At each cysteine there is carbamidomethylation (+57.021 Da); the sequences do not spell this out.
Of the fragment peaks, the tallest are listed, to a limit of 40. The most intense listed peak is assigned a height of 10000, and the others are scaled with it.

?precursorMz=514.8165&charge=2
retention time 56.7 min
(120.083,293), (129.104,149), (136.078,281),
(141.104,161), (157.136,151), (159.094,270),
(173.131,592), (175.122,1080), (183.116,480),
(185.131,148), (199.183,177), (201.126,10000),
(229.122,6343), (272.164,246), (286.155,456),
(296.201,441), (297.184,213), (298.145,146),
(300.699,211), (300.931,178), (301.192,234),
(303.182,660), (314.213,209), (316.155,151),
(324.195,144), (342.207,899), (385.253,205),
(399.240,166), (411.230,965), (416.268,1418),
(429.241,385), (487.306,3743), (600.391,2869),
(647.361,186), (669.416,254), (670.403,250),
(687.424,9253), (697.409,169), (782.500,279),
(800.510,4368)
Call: DLLSLAIQR
Est. probability: 0.99
PTMs: none
Molecular formula: C45H81N13O14
Mass error: +15.4 ppm
Share of listed intensity explained: 92%
Protein match: Ribonuclease Y (rny, A0A1D2LR56)
Location: 192-200
Neutral mass: 1027.618 Da
Fragment assignments:
(120.083,293) (?), (129.104,149) (?), (136.078,281) (?),
(141.104,161) (?), (157.136,151) (LA-CO internal), (159.094,270) (?),
(173.131,592) (?), (175.122,1080) (y(1)), (183.116,480) (?),
(185.131,148) (LA internal), (199.183,177) (?), (201.126,10000) (a(2)),
(229.122,6343) (b(2)), (272.164,246) (SLA internal), (286.155,456) (y(2)-NH3),
(296.201,441) (?), (297.184,213) (?), (298.145,146) (?),
(300.699,211) (y(5)++), (300.931,178) (?), (301.192,234) (?),
(303.182,660) (y(2)), (314.213,209) (a(3)), (316.155,151) (?),
(324.195,144) (b(3)-H2O), (342.207,899) (b(3)), (385.253,205) (LSLA internal),
(399.240,166) (y(3)-NH3), (411.230,965) (b(4)-H2O), (416.268,1418) (y(3)),
(429.241,385) (b(4)), (487.306,3743) (y(4)), (600.391,2869) (y(5)),
(647.361,186) (?), (669.416,254) (y(6)-H2O), (670.403,250) (y(6)-NH3),
(687.424,9253) (y(6)), (697.409,169) (?), (782.500,279) (y(7)-H2O),
(800.510,4368) (y(7))

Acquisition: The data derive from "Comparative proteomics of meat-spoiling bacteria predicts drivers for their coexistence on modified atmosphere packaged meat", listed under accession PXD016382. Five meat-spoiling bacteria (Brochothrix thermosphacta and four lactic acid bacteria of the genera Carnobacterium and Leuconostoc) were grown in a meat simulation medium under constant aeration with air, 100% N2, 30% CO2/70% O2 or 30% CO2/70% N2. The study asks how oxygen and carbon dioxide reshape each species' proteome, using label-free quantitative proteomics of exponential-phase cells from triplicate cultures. Recorded for this sample: material: bacterial cells; medium: meat simulation medium; time: exponential growth phase. Cleaved with trypsin. Acquisition details: instrument Q Exactive HF-X, fragmentation HCD.